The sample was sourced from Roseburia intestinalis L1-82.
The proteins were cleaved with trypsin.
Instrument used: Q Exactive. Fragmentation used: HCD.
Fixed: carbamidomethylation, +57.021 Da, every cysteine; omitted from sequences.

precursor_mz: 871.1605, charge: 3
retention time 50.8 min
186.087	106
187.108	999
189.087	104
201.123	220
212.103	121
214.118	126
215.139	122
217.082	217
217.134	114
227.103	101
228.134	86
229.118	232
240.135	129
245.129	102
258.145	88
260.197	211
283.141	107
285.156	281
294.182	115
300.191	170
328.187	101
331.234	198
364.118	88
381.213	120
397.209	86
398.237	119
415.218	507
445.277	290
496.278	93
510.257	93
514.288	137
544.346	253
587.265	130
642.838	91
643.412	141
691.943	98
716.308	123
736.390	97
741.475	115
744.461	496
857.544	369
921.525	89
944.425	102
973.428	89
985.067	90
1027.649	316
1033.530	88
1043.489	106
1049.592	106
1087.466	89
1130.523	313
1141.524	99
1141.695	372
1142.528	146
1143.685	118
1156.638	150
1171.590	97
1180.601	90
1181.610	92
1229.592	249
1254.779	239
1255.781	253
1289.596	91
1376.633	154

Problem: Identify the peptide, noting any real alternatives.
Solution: SVIDVEKDEDVKLNGLITVVNALK [0.99]

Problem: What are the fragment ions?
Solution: 187.108: b2+ | 415.218: b4+ | 744.461: y7+ | 1141.695: y11+ | 857.544: y8+ | 1027.649: y10+ | 1130.523: b10+ | 445.277: y4+ | 285.156: int. LNG | 544.346: y5+ | 1255.781: y12+ isotope | 1229.592: b11+ | 1254.779: y12+ | 229.118: int. ID | 201.123: int. TV | 260.197: y2+ | 331.234: y3+ | 300.191: b3+ | 1156.638: y21++ | 643.412: y6+ | 514.288: b5+ | 240.135: int. EK-H2O | 214.118: int. VN | 215.139: int. IT | 398.237: int. LNGL | 741.475: y14++ | 186.087: int. NA | 1049.592: y19++ | 328.187: int. VID | 691.943: y13++ | 496.278: b5-H2O+ | 985.067: y18++ | 258.145: int. EK | 228.134: int. LN | 397.209: b4-H2O+

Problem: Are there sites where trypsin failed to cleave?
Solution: 2 missed: after K7 and K12.

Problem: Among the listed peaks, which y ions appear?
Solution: y2, y3, y4, y5, y6, y7, y8, y10, y11, y12, y13, y14, y18, y19 and y21.

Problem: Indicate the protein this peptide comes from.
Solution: Zinc-binding GTPase YeiR (yeiR_2, A0AAQ2UBZ6), residues 104 to 127 (shared; other genes: 1).